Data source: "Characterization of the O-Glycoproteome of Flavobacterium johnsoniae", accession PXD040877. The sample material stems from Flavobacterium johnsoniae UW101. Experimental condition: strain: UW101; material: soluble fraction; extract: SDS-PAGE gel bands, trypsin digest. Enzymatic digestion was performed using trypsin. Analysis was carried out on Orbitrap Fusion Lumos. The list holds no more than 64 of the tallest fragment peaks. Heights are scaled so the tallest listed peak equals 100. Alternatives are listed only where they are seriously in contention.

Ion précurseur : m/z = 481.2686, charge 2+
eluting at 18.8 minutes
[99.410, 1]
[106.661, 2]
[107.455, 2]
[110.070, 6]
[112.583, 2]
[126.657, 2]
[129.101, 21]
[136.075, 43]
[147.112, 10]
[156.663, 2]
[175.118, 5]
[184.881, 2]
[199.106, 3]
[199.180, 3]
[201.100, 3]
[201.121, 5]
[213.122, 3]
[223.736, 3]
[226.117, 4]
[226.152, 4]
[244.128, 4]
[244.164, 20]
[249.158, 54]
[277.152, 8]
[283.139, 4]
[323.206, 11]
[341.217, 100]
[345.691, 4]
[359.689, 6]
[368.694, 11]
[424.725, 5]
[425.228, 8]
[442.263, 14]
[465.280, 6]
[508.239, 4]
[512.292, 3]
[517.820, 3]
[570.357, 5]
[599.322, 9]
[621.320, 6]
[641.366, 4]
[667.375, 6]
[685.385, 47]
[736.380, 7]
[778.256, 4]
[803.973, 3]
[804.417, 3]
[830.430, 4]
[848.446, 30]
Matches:
#1 LYDKTPPK: 99%
Chemical formula: C45H72N10O13
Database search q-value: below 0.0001
Organism: Flavobacterium johnsoniae
Annotated peaks: 129.101: y1-18 | 136.075: imm Y | 147.112: y1 | 199.106: internal TP | 213.122: y4-17(2+) | 226.152: y2-18 | 244.128: internal DK | 244.164: y2 | 249.158: a2 | 277.152: b2 | 323.206: y3-18 | 341.217: y3 | 359.689: b6(2+) | 424.725: y7(2+) | 442.263: y4 | 508.239: internal YDKT | 570.357: y5 | 621.320: b5 | 667.375: y6-18 | 685.385: y6 | 830.430: y7-18 | 848.446: y7